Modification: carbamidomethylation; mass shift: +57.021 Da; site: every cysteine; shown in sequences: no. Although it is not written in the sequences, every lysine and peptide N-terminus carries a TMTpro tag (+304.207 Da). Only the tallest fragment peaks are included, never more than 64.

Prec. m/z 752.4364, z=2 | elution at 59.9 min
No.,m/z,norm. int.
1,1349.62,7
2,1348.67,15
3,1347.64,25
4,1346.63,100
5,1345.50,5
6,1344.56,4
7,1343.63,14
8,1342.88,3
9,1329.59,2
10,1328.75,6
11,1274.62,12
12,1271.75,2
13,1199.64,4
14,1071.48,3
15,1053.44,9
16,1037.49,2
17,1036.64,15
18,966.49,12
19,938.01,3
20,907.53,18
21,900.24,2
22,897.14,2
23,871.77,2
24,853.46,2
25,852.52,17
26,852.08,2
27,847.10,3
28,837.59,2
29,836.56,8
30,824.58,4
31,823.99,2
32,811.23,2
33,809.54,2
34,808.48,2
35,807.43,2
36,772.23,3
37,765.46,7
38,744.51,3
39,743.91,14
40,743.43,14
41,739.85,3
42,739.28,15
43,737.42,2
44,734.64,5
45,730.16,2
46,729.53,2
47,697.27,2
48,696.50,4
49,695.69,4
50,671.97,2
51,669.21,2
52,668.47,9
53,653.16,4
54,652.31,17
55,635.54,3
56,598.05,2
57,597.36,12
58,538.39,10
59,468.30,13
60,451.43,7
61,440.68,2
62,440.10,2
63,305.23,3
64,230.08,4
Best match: YEAALNSK (confidence 99%)
Formula: C55[13C]14H112N12[15N]4O20 | Precursor error: -0.5 ppm | Matched intensity: 41% | Protein match: Lamin-B1 (Lmnb1, P14733) | Protein's organism: Mus musculus | Specificity: one end was not made by the enzyme
What each peak is: y1 at 451.43 | y2 at 538.39 | y3 at 652.31 | y4 at 765.46 | y5 at 836.56 | y6 at 907.53 | y7 at 1036.64 | b1 at 468.30 | b2 at 597.36 | b3 at 668.47 | b4 at 739.28 | b5 at 852.52 | b6 at 966.49 | b7 at 1053.44 | y3-17 at 635.54 | a5 at 824.58 | p-18^2 at 743.43 | y3 M+1 at 653.16 | y5 M+1 at 837.59 | b5 M+1 at 853.46 | y7 M+1 at 1037.49

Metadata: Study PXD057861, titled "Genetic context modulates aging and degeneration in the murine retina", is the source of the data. The biological source of the sample is Mus musculus. Sample details: material: retina; mixed conditions: nine mouse strains at 4, 12 and 18 months, both sexes, plus pooled carrier channel. Digestion enzyme: trypsin. The peptide ions were fragmented by CID; the mass spectrometer was Orbitrap Eclipse. Fragments were measured at unit resolution, so match them within 0.5 m/z.